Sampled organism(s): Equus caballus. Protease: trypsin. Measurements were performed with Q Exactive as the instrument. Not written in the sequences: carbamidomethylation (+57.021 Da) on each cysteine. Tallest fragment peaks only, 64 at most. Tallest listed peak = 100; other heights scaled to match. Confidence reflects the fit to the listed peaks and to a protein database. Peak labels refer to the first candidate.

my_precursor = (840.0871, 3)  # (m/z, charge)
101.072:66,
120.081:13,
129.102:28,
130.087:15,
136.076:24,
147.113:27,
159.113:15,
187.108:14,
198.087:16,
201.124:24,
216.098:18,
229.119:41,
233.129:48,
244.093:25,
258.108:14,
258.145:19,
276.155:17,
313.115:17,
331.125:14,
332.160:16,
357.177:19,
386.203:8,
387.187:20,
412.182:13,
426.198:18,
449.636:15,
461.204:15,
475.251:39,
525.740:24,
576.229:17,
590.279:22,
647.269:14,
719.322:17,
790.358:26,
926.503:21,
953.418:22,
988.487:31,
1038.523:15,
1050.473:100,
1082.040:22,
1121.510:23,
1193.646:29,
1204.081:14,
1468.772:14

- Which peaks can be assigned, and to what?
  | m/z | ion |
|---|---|
| 147.113 | y1+ |
| 276.155 | y2+ |
| 475.251 | y4+ |
| 590.279 | y5+ |
| 719.322 | y6+ |
| 790.358 | y7+ |
| 953.418 | y8+ |
| 1050.473 | y9+ |
| 525.740 | y9++ |
| 1121.510 | y10+ |
| 988.487 | y17++ |
| 229.119 | b2+ |
| 357.177 | b3+ |
| 1468.772 | b13+ |
| 129.102 | y1-H2O+ |
| 130.087 | y1-NH3+ |
| 258.145 | y2-H2O+ |
| 386.203 | y3-H2O+ |
| 387.187 | y3-NH3+ |
| 426.198 | b4-H2O+ |
| 201.124 | a2+ |
| 159.113 | internal-SV-CO |
| 187.108 | internal-SV |
| 198.087 | internal-QS-H2O |
| 216.098 | internal-QS |
| 244.093 | internal-DQ |
| 258.108 | internal-EQ |
| 313.115 | internal-DQS-H2O |
| 331.125 | internal-DQS |
| 332.160 | internal-APY |
| 461.204 | internal-PYAE |
| 576.229 | internal-PYAED |
| 647.269 | internal-PYAEDA |
| 101.072 | imm Q |
| 136.076 | imm Y |

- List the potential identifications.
  IDQSVEQLRSQLAPYAEDAQEK
Conf.: 99%

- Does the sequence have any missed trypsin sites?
  The chain stayed uncut after R9, which makes 1.

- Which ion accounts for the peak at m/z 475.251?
  You are looking at y4+ at m/z 475.251, which corresponds to the last 4 residues (AQEK), charge 1+.